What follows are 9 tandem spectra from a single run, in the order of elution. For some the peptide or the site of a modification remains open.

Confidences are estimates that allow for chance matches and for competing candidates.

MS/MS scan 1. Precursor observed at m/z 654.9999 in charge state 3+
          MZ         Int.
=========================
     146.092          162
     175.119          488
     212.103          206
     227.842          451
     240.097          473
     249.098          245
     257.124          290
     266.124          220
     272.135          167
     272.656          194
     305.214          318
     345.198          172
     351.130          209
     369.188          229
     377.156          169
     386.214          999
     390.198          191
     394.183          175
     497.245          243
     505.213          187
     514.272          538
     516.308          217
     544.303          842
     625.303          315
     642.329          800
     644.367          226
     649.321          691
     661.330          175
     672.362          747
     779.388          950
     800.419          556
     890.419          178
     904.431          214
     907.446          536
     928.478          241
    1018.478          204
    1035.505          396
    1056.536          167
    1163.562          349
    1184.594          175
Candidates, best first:
1. [+304.2071]-QQ[-17.0265]QQQQQHQQPNR, unlikely, 35%
2. [+304.2071]-Q[-17.0265]QQQQQQHQQPNR, unlikely, 35%
The fragments leave the site open.
Fragment annotation for the first candidate: 386.214 [y3], 779.388 [y6], 544.303 [b2], 642.329 [y5], 672.362 [b3], 649.321 [parent-17(3+)], 800.419 [b4], 514.272 [y4], 907.446 [y7], 175.119 [y1], 240.097 [internal Q[-17.0265]Q], 1035.505 [y8], 1163.562 [y9], 305.214 [cleaved tag], 625.303 [y5-17], 257.124 [internal QQ], 497.245 [y4-17], 928.478 [b5], 369.188 [y3-17], 644.367 [a3], 266.124 [internal QH], 516.308 [a2], 212.103 [internal PN], 1018.478 [y8-17], 390.198 [y6(2+)], 890.419 [y7-17], 1184.594 [b7], 394.183 [internal QQH], 661.330 [b8(2+)], 272.135 [y2-17], 1056.536 [b6]

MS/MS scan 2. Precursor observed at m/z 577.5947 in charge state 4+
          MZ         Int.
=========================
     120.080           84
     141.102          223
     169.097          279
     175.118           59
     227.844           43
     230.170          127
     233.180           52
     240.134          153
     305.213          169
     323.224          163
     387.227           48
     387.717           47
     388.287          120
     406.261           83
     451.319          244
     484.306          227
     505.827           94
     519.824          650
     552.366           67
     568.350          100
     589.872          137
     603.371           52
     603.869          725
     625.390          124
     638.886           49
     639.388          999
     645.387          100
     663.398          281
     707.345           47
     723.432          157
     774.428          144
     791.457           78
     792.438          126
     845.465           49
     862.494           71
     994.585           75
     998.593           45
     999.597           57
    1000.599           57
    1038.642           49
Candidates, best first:
1. [+304.2071]-K[+304.2071]TEAPAAPAAQE[-18.0106]TK[+304.2071], probable, 85%
Fragment annotation: 639.388 [b7(2+)], 603.869 [b6(2+)], 519.824 [b4(2+)], 663.398 [y3], 169.097 [internal AP], 451.319 [y1], 484.306 [b3(2+)], 141.102 [internal AP-28], 305.213 [cleaved tag], 723.432 [b9(2+)], 240.134 [internal APA], 774.428 [y4-17], 568.350 [b5(2+)], 645.387 [y3-18], 791.457 [y4], 862.494 [y5], 552.366 [y2], 845.465 [y5-17], 1038.642 [b4], 387.227 [y4-18(2+)], 387.717 [y4-17(2+)]

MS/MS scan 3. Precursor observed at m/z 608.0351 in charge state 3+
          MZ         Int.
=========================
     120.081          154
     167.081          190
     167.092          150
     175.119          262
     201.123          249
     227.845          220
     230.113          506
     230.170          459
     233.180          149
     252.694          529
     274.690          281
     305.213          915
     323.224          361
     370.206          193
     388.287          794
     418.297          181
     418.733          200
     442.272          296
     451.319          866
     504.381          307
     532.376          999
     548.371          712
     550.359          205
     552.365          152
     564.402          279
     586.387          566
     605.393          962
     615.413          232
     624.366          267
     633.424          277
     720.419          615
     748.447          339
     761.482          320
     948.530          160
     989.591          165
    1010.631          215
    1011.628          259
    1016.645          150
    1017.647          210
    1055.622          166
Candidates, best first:
1. K[+304.2071]VTQLDLDGPK[+304.2071], confident, 98%
Fragment annotation: 532.376 [b2], 605.393 [y3], 305.213 [cleaved tag], 451.319 [y1], 548.371 [y2], 720.419 [y4], 230.113 [internal TQ], 761.482 [b4], 504.381 [a2], 274.690 [y2(2+)], 633.424 [b3], 201.123 [internal VT], 615.413 [b3-18], 989.591 [b6], 948.530 [y6]

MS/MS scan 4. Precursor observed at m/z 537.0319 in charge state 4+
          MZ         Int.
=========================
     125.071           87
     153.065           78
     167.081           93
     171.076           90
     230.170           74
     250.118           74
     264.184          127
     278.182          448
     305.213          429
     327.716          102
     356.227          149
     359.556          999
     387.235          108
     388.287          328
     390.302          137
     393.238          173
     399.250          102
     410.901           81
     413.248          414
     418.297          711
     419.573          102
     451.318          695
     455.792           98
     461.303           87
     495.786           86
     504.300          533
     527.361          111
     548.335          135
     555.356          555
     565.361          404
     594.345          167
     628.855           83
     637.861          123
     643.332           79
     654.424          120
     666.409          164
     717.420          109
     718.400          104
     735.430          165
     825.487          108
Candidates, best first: none found

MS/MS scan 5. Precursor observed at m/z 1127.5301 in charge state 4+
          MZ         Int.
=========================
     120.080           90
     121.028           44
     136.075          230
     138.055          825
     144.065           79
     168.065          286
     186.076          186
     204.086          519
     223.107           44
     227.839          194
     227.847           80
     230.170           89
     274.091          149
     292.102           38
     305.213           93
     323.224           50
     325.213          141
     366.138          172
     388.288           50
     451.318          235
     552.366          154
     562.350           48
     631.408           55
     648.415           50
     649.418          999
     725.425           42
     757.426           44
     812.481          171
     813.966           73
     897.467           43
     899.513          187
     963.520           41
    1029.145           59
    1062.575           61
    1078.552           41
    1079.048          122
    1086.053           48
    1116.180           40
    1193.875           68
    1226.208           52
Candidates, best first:
1. [+304.2071]-K[+304.2071]AEM[+15.9949]GRFS[+79.9663]ISPDEDSSSYSSNSDFNYSYPTK[+304.2071] via the M+2 peak, likely, 80%
Fragment annotation: 649.418 [y3], 451.318 [y1], 136.075 [immonium Y], 899.513 [y5], 812.481 [y4], 552.366 [y2], 325.213 [y3(2+)], 305.213 [cleaved tag], 120.080 [immonium F], 813.966 [b9-98(2+)], 1062.575 [y6], 631.408 [y3-18], 757.426 [b8-98(2+)], 897.467 [b10-18(2+)], 963.520 [b12-98(2+)]

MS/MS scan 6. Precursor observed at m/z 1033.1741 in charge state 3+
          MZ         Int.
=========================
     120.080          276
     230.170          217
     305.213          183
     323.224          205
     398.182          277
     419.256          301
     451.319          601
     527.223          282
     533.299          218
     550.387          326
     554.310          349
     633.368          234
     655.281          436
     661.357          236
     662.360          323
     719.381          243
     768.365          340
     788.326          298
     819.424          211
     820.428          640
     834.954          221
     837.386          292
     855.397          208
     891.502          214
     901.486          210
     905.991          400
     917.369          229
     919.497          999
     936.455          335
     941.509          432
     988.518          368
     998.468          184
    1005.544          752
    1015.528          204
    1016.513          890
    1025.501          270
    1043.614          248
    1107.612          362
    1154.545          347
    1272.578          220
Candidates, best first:
1. [+304.2071]-EQLT[+79.9663]VAEITNAC[+57.0215]FEPANQM[+15.9949]VK[+304.2071], possible, 40%
Fragment annotation: 451.319 [y1], 1107.612 [y7], 554.310 [y7(2+)], 550.387 [y2], 120.080 [immonium F], 1043.614 [y7-64], 305.213 [cleaved tag]

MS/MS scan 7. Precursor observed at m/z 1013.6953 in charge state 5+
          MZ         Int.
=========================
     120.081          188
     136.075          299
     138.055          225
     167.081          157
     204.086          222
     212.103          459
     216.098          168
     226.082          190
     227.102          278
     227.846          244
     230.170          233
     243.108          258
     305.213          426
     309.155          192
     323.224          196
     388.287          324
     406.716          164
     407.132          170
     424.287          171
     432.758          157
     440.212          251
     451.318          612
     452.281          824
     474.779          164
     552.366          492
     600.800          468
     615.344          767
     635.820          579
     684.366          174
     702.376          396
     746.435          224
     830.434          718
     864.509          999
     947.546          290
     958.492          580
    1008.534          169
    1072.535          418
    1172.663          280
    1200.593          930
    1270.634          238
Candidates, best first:
1. [+304.2071]-FYSQQNQPNLDTQSGPESLLNSQS[+79.9663]PESK[+304.2071]PQT[+79.9663]PSQTK[+304.2071] via the M+1 peak, possible, 50%
2. [+304.2071]-FYSQQNQPNLDTQSGPESLLNS[+79.9663]QSPESK[+304.2071]PQT[+79.9663]PSQTK[+304.2071] via the M+1 peak, unlikely, 10%
3. [+304.2071]-FYSQQNQPNLDTQS[+79.9663]GPESLLNSQSPESK[+304.2071]PQT[+79.9663]PSQTK[+304.2071] via the M+1 peak, unlikely, 10%
4. [+304.2071]-FYSQQNQPNLDTQSGPES[+79.9663]LLNSQSPESK[+304.2071]PQT[+79.9663]PSQTK[+304.2071] via the M+1 peak, unlikely, 10%
The fragments leave the site open.
Fragment annotation for the first candidate: 864.509 [y5], 1200.593 [b7], 452.281 [b1], 615.344 [b2], 830.434 [b4], 451.318 [y1], 958.492 [b5], 635.820 [y8(2+)], 552.366 [y2], 212.103 [internal PN], 305.213 [cleaved tag], 1072.535 [b6], 702.376 [b3], 136.075 [immonium Y], 947.546 [y6-98], 1172.663 [y8-98], 227.102 [internal PE], 243.108 [internal QN], 440.212 [internal PNLD], 1270.634 [y8], 746.435 [internal PESK[+304.2071]], 120.081 [immonium F], 684.366 [b3-18], 424.287 [a1], 407.132 [internal PQT[+79.9663]], 1008.534 [y12(2+)], 216.098 [internal SQ], 432.758 [y5(2+)]

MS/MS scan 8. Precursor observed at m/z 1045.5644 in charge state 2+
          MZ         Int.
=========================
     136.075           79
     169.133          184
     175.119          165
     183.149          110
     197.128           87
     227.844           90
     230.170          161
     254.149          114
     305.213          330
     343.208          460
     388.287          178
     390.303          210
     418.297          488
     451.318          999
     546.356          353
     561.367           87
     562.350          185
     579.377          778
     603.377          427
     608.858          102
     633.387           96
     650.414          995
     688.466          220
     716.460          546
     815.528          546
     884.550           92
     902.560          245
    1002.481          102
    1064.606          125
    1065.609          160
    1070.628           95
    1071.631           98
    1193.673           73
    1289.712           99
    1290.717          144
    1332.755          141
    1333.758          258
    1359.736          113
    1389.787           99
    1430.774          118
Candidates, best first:
1. [+304.2071]-LQGIVSWGSGC[+47.9847]AQK[+304.2071], probable, 90%
Fragment annotation: 451.318 [y1], 650.414 [y3], 579.377 [y2], 716.460 [b4], 815.528 [b5], 418.297 [b1], 603.377 [b3], 546.356 [b2], 305.213 [cleaved tag], 902.560 [b6], 688.466 [a4], 390.303 [a1], 562.350 [y2-17], 1290.717 [b10 13C], 1002.481 [y7], 1289.712 [b10], 1071.631 [b7-18 13C], 633.387 [y3-17], 1070.628 [b7-18], 884.550 [b6-18], 561.367 [y2-18]

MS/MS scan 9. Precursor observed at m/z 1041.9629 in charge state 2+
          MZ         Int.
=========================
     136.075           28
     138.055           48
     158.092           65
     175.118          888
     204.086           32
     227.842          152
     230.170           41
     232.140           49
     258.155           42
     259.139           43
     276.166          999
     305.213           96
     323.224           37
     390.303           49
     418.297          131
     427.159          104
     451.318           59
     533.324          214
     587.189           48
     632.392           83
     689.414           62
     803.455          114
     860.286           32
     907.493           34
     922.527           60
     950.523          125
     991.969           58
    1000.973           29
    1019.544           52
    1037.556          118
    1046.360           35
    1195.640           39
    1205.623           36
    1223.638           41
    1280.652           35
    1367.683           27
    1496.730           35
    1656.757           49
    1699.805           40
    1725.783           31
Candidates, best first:
1. [+304.2071]-LDVGNFSWGSEC[+57.0215]C[+47.9847]TR, probable, 90%
Fragment annotation: 276.166 [y2], 175.118 [y1], 533.324 [b2], 418.297 [b1], 950.523 [b6], 1037.556 [b7], 803.455 [b5], 427.159 [y3], 305.213 [cleaved tag], 632.392 [b3], 158.092 [y1-17], 689.414 [b4], 922.527 [a6], 1019.544 [b7-18], 390.303 [a1], 1656.757 [b12], 587.189 [y4], 259.139 [y2-17], 258.155 [y2-18], 1223.638 [b8], 1195.640 [a8], 1205.623 [b8-18], 1496.730 [b11], 1046.360 [y8], 1280.652 [b9], 860.286 [y7], 1367.683 [b10]

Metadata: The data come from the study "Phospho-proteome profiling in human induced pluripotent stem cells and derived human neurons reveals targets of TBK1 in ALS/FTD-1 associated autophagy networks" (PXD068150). Material from Homo sapiens was analysed. Recorded for this sample: method: TMTpro 18-plex, Orbitrap HCD MS2. Digestion protease: trypsin. Tandem mass spectra were obtained by HCD.